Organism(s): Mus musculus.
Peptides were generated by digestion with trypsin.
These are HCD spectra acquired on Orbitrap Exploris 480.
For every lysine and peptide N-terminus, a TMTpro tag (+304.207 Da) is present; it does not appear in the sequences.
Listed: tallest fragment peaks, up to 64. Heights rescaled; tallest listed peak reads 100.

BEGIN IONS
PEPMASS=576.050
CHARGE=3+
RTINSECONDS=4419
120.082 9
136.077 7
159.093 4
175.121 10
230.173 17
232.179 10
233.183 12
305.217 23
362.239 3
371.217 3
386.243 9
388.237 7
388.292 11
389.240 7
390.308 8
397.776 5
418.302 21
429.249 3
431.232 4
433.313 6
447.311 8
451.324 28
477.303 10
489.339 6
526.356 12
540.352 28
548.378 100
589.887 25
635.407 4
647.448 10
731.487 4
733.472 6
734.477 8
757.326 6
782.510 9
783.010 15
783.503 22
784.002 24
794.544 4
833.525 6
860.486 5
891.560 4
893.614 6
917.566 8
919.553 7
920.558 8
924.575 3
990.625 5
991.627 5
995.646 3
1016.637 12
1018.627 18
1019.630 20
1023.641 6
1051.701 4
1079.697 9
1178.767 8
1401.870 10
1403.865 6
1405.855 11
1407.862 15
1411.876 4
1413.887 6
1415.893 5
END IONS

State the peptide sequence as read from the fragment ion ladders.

At charge 3+, a precursor m/z of 576.050 gives a neutral mass of 1725.128 Da.

y series, C-terminal residue first, counted from water plus a proton (19.018):
y1 451.324: +432.306 = K(+304.21)
y2 548.378: +97.054 = P
y3 647.448: +99.070 = V
y4 833.525: +186.077 = W
The whole peptide (MH+) lies 892.61 above the last y ion, matching possibly K(+304.21) + R, after taking off the terminal +304.21 (order not shown)

From a start of one proton (1.007), the b ions read from the N-terminal end:
b1 362.239: +361.232 = G with the terminal +304.21
b2 794.544: +432.305 = K(+304.21)
b3 893.614: +99.070 = V
b4 1079.697: +186.083 = W
b5 1178.767: +99.070 = V
Final b -> MH+ less water: 529.36 = possibly K(+304.21) + P (order not shown)

The assignment is GKVWVPK, and calculation gives its mass as 1725.112 Da.

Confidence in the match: 99%
Peak annotations:
m/z 159.093: imm. W
m/z 305.217: intact tag
m/z 362.239: b1
m/z 397.776: b2 2+
m/z 433.313: y1-H2O
m/z 447.311: b3 2+
m/z 451.324: y1
m/z 540.352: b4 2+
m/z 548.378: y2
m/z 589.887: b5 2+
m/z 647.448: y3
m/z 794.544: b2
m/z 833.525: y4
m/z 893.614: b3
m/z 1051.701: a4
m/z 1079.697: b4
m/z 1178.767: b5